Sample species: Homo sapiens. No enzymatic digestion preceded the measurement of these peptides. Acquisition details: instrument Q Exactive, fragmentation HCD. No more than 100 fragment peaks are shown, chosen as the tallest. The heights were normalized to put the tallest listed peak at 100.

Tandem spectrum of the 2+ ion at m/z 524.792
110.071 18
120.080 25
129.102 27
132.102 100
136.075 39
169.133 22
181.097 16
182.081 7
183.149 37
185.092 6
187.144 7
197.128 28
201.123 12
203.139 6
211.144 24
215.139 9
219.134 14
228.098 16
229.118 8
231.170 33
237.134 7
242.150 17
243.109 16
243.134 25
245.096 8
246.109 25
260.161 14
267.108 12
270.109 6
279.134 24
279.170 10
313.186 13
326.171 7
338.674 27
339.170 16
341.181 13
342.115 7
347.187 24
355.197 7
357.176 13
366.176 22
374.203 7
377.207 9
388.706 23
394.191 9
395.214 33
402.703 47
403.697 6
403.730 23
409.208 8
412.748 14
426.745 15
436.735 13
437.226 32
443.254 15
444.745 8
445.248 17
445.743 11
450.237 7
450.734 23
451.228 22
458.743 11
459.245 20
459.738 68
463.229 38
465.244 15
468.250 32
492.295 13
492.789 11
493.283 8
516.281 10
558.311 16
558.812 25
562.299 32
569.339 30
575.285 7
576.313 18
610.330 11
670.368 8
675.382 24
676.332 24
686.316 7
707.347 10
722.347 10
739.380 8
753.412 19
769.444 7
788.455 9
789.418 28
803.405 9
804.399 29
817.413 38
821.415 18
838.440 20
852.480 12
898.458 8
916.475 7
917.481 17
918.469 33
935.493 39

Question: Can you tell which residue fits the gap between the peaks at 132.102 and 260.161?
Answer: For a gap of 128.059, the match is glutamine (Q), with residue mass 128.059.

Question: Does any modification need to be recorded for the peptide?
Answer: No modifications to list.

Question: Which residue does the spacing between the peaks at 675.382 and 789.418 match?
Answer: The gap is 114.036, which matches asparagine (N), residue mass 114.043.

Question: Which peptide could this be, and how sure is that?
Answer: LPVEHVNQL
Chance of being right: 99%

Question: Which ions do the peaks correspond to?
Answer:
Imm-H: 110.07
y1: 132.10
a2: 183.15
b2: 211.14
y2-H2O: 242.15
y2-NH3: 243.13
y2: 260.16
internal PVE: 326.17
y3-NH3: 357.18
internal VEH: 366.18
y3: 374.20
b7^2+: 395.21
b8-H2O^2+: 450.24
b8-NH3^2+: 450.73
b8^2+: 459.25
y8-NH3^2+: 459.74
internal PVEH: 463.23
internal VEHV: 465.24
y8^2+: 468.25
p-NH3^2+: 516.28
internal PVEHV: 562.30
b5: 576.31
y5: 610.33
b6: 675.38
y6-NH3: 722.35
b7: 789.42
y7-NH3: 821.42
y7: 838.44
b8: 917.48
y8-NH3: 918.47
y8: 935.49

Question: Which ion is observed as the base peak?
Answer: The ion y1 accounts for m/z 132.102: the last residue (L), charge 1+.

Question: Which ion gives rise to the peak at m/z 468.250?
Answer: At m/z 468.250: y8^2+, corresponding to the last 8 residues (PVEHVNQL), charge 2+.

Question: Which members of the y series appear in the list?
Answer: y1, y2, y3, y5, y7 and y8.